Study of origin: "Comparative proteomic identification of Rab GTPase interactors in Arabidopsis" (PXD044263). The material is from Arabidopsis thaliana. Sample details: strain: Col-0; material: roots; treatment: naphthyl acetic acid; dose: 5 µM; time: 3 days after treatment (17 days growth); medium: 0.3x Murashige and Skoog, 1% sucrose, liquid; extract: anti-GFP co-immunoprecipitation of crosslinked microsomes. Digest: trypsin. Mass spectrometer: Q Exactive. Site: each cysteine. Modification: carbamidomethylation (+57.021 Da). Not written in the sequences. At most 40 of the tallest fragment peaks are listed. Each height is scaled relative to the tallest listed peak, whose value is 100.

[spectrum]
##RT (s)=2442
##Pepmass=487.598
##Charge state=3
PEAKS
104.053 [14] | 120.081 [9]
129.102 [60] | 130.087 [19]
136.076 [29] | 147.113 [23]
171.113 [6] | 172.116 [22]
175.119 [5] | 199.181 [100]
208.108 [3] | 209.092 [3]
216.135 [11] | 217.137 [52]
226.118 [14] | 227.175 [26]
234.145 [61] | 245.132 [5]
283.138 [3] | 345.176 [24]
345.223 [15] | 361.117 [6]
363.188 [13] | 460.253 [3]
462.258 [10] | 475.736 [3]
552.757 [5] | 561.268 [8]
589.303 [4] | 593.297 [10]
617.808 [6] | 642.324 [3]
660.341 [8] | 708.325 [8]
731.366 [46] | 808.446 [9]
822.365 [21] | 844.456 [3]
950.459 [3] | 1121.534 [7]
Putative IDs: {"LLIGNKNDMVESK": "99%"}
PTMs: none
Elemental formula: C62H109N17O21S
Backbone bonds with an ion: 10 of 12
From protein: Ras-related protein RABD1 (RABD1, Q9ZRE2)
Order not shown by the fragments: G4-N5
Annotation:
199.181: a2
234.145: y2
129.102: y1-H2O
227.175: b2
345.176: y3-H2O
147.113: y1
822.365: y7
130.087: y1-NH3
104.053: imm(M)
363.188: y3
216.135: y2-H2O
462.258: y4
593.297: y5
708.325: y6
561.268: y10++
1121.534: y10
617.808: y11++
361.117: int NDM
171.113: int IG
552.757: y10-NH3++
475.736: y8++
950.459: y8
Likely co-fragmented peptide: MIAAEDIGR (2+, m/z 488.25): y1 175.119, b2 245.132, y3 345.223, y4 460.253, y7 731.366, y8 844.456